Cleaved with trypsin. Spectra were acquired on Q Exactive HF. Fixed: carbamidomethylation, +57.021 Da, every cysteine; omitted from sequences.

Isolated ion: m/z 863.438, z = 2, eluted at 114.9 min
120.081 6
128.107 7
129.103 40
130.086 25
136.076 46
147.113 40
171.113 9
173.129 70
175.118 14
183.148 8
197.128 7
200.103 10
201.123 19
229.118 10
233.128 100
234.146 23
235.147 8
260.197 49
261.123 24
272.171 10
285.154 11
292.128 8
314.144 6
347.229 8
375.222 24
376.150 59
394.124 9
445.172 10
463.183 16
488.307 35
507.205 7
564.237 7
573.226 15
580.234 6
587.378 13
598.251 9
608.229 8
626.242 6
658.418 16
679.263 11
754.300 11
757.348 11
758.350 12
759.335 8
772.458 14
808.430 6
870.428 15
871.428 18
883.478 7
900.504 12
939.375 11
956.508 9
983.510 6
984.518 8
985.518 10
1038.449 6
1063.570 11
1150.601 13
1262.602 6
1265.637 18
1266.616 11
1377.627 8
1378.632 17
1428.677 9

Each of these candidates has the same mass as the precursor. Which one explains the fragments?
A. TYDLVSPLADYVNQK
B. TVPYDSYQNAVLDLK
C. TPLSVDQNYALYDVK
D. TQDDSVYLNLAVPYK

Which one? B, TVPYDSYQNAVLDLK. For the b and y ions, the match counts are 1 for A, 13 for B, 2 for C and 1 for D.

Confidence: very high
Fragment annotation:
y1-H2O+: 129.103
y1-NH3+: 130.086
Imm-Y: 136.076
y1+: 147.113
a2+: 173.129
b2+: 201.123
y2+: 260.197
internal NAV: 285.154
internal QNA: 314.144
y3+: 375.222
internal PYD: 376.150
internal PYDS: 463.183
y4+: 488.307
y5+: 587.378
internal PYDSY: 626.242
y6+: 658.418
internal PYDSYQ: 754.300
y7+: 772.458
y8-NH3+: 883.478
y8+: 900.504
y9+: 1063.570
y10+: 1150.601
y11+: 1265.637
y12+: 1428.677
Likely co-fragmented peptide: DRGEDALIIYDDLSK/2 at m/z 861.93, with y2+ 234.146, y3+ 347.229, b5+ 573.226, b7+ 757.348, b8+ 870.428, b9+ 983.510